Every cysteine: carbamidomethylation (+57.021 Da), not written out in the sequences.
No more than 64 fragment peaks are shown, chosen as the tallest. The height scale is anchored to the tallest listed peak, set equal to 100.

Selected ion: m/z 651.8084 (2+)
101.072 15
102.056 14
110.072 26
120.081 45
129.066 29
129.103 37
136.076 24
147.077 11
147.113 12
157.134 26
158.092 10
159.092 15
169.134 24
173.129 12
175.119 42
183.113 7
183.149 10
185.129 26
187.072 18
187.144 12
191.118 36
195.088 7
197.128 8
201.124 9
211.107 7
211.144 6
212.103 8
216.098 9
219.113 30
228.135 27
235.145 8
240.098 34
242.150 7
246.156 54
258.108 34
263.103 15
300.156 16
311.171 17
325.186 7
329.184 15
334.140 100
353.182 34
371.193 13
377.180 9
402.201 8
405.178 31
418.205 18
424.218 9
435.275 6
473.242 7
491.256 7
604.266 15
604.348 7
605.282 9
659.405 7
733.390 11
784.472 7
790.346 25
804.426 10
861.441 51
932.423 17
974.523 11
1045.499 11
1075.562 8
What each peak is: immonium Q (101.072), a1 (102.056), y1-17 (158.092), immonium W (159.092), y1 (175.119), b2-18 (240.098), y2 (246.156), b2 (258.108), b3-18 (353.182), b3 (371.193), y4 (418.205), b4-18 (424.218), y6 (604.266), y7 (790.346), y9 (932.423), y10 (1045.499)
Rank 1: EQLAAWADGDAR, confident, 99%
PTMs: none; Precursor error: +1.7 ppm; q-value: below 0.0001; Species: Bordetella bronchiseptica
Apparently also in the isolation window: LNTLGAELTQSR [z=2] - b2 (228.135), b3 (329.184), y4 (491.256), y7 (804.426), y8 (861.441), y9 (974.523)

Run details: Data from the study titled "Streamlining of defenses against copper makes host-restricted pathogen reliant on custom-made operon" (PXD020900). The sample originates from Bordetella bronchiseptica. Recorded for this sample: material: cells; medium: Stainer-Scholte medium. The proteins had been digested by trypsin. Data were collected on Q Exactive.